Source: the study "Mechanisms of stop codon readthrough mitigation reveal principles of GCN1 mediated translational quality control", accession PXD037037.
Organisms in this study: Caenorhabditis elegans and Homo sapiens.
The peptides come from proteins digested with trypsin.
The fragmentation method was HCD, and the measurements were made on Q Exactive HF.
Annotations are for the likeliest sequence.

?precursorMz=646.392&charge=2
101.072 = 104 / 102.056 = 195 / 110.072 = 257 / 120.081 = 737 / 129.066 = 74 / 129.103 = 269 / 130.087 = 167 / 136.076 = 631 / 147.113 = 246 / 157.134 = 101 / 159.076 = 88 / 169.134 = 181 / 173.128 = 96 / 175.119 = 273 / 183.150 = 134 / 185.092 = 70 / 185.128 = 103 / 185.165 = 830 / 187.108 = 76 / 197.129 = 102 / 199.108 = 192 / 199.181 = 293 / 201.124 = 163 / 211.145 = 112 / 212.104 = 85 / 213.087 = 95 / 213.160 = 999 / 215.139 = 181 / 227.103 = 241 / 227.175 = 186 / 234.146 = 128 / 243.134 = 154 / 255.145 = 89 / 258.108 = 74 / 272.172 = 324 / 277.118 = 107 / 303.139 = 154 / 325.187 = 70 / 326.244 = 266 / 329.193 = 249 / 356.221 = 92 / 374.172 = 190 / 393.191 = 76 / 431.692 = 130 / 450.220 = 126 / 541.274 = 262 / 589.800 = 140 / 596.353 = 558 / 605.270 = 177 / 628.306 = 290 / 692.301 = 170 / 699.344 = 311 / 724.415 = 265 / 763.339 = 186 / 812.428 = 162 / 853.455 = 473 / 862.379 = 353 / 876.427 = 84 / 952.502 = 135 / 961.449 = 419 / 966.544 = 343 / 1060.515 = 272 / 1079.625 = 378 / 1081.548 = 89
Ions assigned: 175.119 [y1 +R], 272.172 [y2 +P], 596.353 [y5 +PNI], 724.415 [y6 +Q], 853.455 [y7 +E], 966.544 [y8 +L], 1079.625 [y9 +L], 213.160 [b2 +LV], 326.244 [b3 +L], 255.145 [y2-NH3], 185.165 [a2], 325.187 [internal-PNI], 356.221 [internal-LLE], 101.072 [imm(Q)], 102.056 [imm(E)]
Rank 1: LVLLEQPNIPR
Confidence: 99%
Formula: C59H102N16O16
Calculated mass: 1290.7660 Da
Backbone bonds with an ion: 7 of 10
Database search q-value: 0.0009
Protein match: Probable phosphorylase b kinase regulatory subunit alpha (C14B9.8, P34335)
Measured neutral mass: 1290.769 Da
Order not fixed by the main ion series: L1-V2, P7-I9